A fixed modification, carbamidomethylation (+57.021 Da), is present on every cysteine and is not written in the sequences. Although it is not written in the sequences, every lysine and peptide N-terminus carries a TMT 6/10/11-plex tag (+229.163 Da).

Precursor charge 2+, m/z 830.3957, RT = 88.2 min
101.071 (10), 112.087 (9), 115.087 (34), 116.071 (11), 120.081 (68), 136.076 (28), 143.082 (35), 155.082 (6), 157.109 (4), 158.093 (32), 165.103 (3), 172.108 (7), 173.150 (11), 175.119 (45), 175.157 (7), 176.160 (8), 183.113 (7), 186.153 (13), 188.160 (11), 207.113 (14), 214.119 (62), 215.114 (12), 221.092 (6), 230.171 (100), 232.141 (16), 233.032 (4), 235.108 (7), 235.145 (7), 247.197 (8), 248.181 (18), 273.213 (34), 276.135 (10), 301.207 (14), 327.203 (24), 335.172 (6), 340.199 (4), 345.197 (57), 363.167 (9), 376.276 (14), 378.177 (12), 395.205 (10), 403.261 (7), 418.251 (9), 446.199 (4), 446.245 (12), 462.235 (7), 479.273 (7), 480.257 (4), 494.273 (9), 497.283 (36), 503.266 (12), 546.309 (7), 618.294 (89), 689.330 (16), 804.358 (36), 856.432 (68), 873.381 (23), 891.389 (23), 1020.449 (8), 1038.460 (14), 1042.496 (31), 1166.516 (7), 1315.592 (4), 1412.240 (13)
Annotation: {"175.119": "y1 +R", "232.141": "y2 +G", "395.205": "y3 +Y", "494.273": "y4 +V", "856.432": "y7 +SFQ", "1042.496": "y9 +AD", "1315.592": "y12 +TGD", "345.197": "b1 +D", "446.245": "b2 +T", "503.266": "b3 +G", "618.294": "b4 +D", "689.330": "b5 +A", "804.358": "b6 +D", "891.389": "b7 +S", "1038.460": "b8 +F", "1166.516": "b9 +Q", "157.109": "y1-H2O", "158.093": "y1-NH3", "215.114": "y2-NH3", "378.177": "y3-NH3", "873.381": "b7-H2O", "1020.449": "b8-H2O", "418.251": "a2", "207.113": "int. SF-CO", "221.092": "int. YG", "235.108": "int. SF", "276.135": "int. FQ", "363.167": "int. SFQ", "462.235": "int. SFQV", "101.071": "imm. Q", "112.087": "imm. R-NH3", "120.081": "imm. F", "136.076": "imm. Y", "230.171": "whole tag"}
Peptide call: DTGDADSFQVYGR, near certain
Share of listed intensity explained: 66% | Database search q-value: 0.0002 | Protein match: Putative mitochondrial elongation factor (EMIHUDRAFT_453823, R1CQF0) | Position in protein: 273-285 | Species: Emiliania huxleyi | Precursor neutral mass: 1658.777 Da

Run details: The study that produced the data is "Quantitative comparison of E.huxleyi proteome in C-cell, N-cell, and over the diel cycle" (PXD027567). Organism of origin: Emiliania huxleyi. Peptides were produced with trypsin as the protease. The mass spectrometer used was Q Exactive HF, with HCD as the fragmentation method.